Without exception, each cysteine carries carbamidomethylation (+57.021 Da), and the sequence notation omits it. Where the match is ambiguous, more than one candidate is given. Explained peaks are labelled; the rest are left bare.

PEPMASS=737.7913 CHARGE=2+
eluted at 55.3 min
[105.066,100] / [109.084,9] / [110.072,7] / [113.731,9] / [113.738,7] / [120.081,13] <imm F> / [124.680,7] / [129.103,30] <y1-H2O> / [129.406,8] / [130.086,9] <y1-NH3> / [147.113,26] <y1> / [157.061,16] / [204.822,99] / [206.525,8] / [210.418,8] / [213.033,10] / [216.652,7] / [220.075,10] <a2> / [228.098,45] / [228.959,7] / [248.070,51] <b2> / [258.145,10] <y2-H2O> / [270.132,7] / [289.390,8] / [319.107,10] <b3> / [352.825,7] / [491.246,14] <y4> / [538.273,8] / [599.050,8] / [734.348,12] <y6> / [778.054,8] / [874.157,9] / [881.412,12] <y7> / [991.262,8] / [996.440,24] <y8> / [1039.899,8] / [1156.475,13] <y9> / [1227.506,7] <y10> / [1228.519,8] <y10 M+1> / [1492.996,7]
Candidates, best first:
#1 SCACDFGWTNEK (confidence 0.99)
Molecular formula: C61H87N17O22S2 | Monoisotopic mass: 1473.5653 Da | Explained intensity: 37% | Bonds covered: 7 of 11 | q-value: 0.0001 | Neutral mass: 1473.568 Da

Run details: Digested with trypsin. Tandem mass spectra were obtained on Q Exactive.